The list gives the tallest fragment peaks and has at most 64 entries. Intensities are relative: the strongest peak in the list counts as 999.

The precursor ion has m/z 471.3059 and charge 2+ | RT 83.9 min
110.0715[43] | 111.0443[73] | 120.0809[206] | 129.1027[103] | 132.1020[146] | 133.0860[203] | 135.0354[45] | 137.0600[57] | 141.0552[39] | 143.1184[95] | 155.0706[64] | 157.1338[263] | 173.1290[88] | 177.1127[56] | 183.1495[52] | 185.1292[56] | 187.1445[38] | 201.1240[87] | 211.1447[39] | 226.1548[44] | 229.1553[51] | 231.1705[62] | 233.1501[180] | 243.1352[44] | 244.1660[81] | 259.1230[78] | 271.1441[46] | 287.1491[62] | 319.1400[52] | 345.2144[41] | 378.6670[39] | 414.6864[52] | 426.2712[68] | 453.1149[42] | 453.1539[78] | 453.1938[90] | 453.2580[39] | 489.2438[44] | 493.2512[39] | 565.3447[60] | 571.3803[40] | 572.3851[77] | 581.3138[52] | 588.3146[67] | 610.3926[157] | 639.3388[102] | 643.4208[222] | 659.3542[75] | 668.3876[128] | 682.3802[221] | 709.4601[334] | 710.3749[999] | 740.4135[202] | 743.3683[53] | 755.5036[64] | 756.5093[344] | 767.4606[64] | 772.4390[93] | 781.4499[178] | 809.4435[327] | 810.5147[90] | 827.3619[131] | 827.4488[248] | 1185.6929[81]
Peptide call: KPSIIAVTL (fairly confident)
Chemical formula: C44H80N10O12; Monoisotopic mass: 940.5957 Da; Precursor mass error: +1.6 ppm; Intensity explained: 14%; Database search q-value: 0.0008; Protein match: Protein diaphanous homolog 2 (DIAPH2, O60879); Residues: 811-819; Species: Homo sapiens; Order taken from the database: K1-P2, S3-I4, I5-A6
Explained peaks: b7 = 709.4601; y2 = 233.1501; b6 = 610.3926; y1 = 132.1020; b8 = 810.5147; b4 = 426.2712; b2 = 226.1548

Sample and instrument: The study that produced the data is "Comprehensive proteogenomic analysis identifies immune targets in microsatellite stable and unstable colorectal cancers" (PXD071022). Taxonomy: Homo sapiens. Sample conditions: material: primary tumor tissue (colon); clinical group: colorectal adenocarcinoma; extract: HLA class I peptides (W6/32 immunoprecipitation). No protease was used to prepare these peptides. Acquisition was done on Orbitrap Ascend.